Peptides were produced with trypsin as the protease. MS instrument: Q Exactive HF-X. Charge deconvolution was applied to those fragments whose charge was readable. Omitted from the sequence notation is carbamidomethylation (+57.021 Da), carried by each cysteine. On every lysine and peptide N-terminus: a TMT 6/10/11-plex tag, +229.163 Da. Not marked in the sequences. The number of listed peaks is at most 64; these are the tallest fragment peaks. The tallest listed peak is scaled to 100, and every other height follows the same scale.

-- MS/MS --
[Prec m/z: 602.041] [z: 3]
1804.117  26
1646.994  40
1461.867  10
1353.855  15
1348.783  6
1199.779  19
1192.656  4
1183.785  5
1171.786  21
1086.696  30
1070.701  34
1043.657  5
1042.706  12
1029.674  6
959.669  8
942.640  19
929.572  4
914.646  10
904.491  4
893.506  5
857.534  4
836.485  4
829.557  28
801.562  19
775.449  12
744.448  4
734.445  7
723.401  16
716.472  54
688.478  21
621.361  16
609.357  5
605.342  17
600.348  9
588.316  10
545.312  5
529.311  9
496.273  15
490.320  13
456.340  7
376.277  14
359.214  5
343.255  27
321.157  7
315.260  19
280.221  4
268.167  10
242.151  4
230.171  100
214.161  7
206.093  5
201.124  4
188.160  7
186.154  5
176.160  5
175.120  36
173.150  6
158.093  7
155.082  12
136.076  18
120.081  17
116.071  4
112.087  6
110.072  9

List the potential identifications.
IISKEGIPGLYR
Match probability: 99%
Also possible: n/a

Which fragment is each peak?
230.171 (intact tag), 175.120 (y1), 1086.696 (b6), 343.255 (b1), 1804.117 (parent), 1171.786 (a7), 1199.779 (b7), 315.260 (a1), 136.076 (imm(Y)), 605.342 (y5), 1353.855 (b9), 775.449 (y7), 268.167 (int(GIP)), 1461.867 (y11), 588.316 (y5-NH3), 456.340 (b2), 158.093 (y1-NH3), 321.157 (y2-NH3), 1029.674 (b5), 1348.783 (y10), 112.087 (imm(R-NH3)), 904.491 (y8)

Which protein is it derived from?
Mitochondrial adenyl nucleotide antiporter SLC25A24 (SLC25A24, Q6NUK1), residues 434 to 445.

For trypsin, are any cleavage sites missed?
Yes; the enzyme missed 1, after K4.

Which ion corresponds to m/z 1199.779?
m/z 1199.779 is due to b7, that is, the first 7 residues (IISKEGI), charge 1+.